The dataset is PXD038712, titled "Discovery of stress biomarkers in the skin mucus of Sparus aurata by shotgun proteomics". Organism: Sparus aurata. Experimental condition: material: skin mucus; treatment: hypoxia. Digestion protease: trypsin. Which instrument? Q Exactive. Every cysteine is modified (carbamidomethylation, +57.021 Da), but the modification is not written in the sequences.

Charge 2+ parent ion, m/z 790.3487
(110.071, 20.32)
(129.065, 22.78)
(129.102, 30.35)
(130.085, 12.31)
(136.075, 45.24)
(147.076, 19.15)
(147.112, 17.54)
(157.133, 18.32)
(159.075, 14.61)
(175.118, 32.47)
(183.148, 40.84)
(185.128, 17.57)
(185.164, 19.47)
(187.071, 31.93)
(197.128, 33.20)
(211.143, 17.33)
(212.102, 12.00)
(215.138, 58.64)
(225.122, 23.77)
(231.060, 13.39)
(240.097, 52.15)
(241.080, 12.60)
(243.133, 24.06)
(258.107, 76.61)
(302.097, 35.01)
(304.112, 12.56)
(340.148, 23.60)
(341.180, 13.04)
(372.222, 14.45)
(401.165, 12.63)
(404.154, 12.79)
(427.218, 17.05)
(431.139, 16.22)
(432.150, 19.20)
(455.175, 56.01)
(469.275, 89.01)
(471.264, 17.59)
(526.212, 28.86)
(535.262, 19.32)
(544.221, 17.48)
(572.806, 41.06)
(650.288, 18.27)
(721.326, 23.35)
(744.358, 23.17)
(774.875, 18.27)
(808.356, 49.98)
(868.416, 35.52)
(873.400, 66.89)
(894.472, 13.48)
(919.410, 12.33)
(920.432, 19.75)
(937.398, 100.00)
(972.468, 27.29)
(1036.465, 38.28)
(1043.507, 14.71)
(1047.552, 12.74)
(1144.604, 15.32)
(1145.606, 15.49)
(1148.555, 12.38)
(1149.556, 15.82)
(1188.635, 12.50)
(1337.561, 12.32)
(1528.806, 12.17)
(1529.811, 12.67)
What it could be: {"ELDDAVESADVM[Oxidation]NR": "99%"}
Modifications: oxidation on M12 | Formula: C62H102N18O28S | Mass error: -0.2 ppm | Bond coverage: 8 of 13 | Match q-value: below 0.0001 | Protein: Myosin-9 (MYH9, A0A671YDP7) | Species: Sparus aurata | Residues whose order the peaks leave open: E1-L2, D3-A5, V11-N13
Fragment matches: y1 175.118, a2 215.138, b2-H2O 225.122, b2 243.133, internal DDA 302.097, b3-H2O 340.148, internal DDAV 401.165, b4-H2O 455.175, y4-CH4SO 471.264, b5-H2O 526.212, y4 535.262, b5 544.221, y5 650.288, y6 721.326, y7-CH4SO 744.358, y7 808.356, y8-CH4SO 873.400, y8 937.398, y9-CH4SO 972.468, y9 1036.465, y10-CH4SO 1043.507, y12 1337.561